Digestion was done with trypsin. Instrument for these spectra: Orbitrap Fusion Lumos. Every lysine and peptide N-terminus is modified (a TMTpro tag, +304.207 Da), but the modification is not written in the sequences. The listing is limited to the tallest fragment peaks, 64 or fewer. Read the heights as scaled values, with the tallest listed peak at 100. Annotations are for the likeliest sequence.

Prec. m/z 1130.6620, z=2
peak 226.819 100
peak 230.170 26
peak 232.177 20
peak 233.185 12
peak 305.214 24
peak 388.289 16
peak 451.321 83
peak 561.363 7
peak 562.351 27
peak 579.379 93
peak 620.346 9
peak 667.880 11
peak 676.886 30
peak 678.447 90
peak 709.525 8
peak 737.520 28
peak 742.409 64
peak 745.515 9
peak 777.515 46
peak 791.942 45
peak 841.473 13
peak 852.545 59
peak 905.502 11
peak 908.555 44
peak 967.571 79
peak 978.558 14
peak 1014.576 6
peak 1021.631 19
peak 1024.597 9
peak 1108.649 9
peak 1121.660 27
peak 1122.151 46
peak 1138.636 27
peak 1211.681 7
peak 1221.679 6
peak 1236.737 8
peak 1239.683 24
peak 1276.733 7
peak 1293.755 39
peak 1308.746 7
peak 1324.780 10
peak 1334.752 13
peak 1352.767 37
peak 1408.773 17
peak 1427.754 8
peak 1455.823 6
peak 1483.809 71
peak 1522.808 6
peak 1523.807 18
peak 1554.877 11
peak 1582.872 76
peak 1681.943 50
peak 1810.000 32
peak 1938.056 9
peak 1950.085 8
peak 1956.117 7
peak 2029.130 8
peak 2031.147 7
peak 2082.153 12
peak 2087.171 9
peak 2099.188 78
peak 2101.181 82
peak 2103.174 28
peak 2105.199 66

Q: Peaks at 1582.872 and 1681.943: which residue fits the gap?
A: That is a gap of 99.071, so it matches valine (V) (residue mass 99.068).

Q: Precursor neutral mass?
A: 2259.309 Da, from (m/z − 1.00728) × 2.

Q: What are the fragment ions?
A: 451.321: y1 +K, 579.379: y2 +Q, 678.447: y3 +V, 777.515: y4 +V, 908.555: y5 +M, 1021.631: y6 +I, 1236.737: y8 +NT, 1293.755: y9 +G, 1408.773: y10 +D, 1523.807: y11 +D, 737.520: b1 +K, 852.545: b2 +D, 967.571: b3 +D, 1024.597: b4 +G, 1138.636: b5 +N, 1239.683: b6 +T, 620.346: b6++, 1352.767: b7 +I, 676.886: b7++, 1483.809: b8 +M, 742.409: b8++, 1582.872: b9 +V, 791.942: b9++, 1681.943: b10 +V, 841.473: b10++, 1810.000: b11 +Q, 905.502: b11++, 562.351: y2-NH3, 1276.733: y9-NH3, 1221.679: b6-H2O, 1334.752: b7-H2O, 667.880: b7-H2O++, 709.525: a1, 1211.681: a6, 1324.780: a7, 1554.877: a9, 1121.660: parent-H2O++, 1122.151: parent-NH3++, 305.214: cleaved tag

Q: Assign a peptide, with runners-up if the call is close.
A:
1) KDDGNTIMVVQK, probability 99%

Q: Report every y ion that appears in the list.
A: y1, y2, y3, y4, y5, y6, y8, y9, y10 and y11.

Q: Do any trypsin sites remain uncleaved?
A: The peptide has 1, after K1.

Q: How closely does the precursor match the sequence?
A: We calculate m/z 1130.6612, so the error is +0.7 ppm.

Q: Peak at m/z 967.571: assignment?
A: m/z 967.571 corresponds to b3, i.e. the first 3 residues (KDD), charge 1+.